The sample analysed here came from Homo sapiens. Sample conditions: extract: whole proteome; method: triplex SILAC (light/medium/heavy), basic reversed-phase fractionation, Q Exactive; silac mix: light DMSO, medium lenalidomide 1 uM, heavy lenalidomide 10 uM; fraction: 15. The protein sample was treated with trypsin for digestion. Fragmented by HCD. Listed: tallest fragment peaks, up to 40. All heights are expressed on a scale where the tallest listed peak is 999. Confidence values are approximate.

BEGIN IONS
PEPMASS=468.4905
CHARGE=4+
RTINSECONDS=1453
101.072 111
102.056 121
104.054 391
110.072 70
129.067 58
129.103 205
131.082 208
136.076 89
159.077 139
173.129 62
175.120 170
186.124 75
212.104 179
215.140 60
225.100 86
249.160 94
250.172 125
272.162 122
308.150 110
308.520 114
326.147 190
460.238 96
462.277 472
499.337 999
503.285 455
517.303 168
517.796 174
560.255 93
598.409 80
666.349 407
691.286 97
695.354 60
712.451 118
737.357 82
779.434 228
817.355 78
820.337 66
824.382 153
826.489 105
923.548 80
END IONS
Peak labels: y1 +R = 175.12 | y4 +PVK = 499.34 | y4 2+ = 250.17 | y5 +V = 598.41 | y6 +N = 712.45 | y7 +N = 826.49 | y8 +P = 923.55 | y8 2+ = 462.28 | y8 3+ = 308.52 | b5 = 560.26 | b7 +ME = 820.34 | y9-NH3 2+ = 517.80 | internal GK = 186.12 | internal PN = 212.10 | internal PNN = 326.15 | imm. Q = 101.07 | imm. E = 102.06 | imm. M = 104.05
First choice: MGKENMEQPNNVPVKR [99%]
Modified residues: none | Formula: C77H131N25O25S2 | Precursor error: +7.4 ppm | Organism: Homo sapiens | Measured neutral mass: 1869.933 Da